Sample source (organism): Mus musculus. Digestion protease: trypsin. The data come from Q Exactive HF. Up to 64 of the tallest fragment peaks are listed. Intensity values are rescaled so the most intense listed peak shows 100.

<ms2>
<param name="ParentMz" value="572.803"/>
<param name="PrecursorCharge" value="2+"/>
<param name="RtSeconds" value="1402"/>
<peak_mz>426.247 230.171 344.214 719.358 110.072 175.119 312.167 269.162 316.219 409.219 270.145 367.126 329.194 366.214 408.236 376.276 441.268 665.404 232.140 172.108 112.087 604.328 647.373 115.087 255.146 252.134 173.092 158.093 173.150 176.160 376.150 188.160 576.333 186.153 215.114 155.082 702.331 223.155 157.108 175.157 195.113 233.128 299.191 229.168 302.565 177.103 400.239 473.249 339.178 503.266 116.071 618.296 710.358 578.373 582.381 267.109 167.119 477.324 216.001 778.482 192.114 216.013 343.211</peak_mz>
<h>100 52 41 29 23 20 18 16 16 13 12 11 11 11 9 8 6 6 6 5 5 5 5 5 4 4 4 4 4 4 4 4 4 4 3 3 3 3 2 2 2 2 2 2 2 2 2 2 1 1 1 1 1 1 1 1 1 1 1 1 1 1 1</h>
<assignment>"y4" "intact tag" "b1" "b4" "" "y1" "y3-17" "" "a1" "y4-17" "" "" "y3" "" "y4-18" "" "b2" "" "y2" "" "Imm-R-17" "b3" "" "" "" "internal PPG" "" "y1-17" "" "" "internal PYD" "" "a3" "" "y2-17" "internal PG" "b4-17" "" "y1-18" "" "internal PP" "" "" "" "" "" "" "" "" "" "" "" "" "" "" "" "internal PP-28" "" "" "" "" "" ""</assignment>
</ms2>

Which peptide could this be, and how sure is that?
[TMT6plex]-NPYDPPGR - confident

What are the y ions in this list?
y1, y2, y3 and y4.

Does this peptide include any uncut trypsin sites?
No missed sites.

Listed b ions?
b1, b2, b3 and b4.

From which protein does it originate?
Titin (Ttn, A2ASS6), residues 21272 to 21279.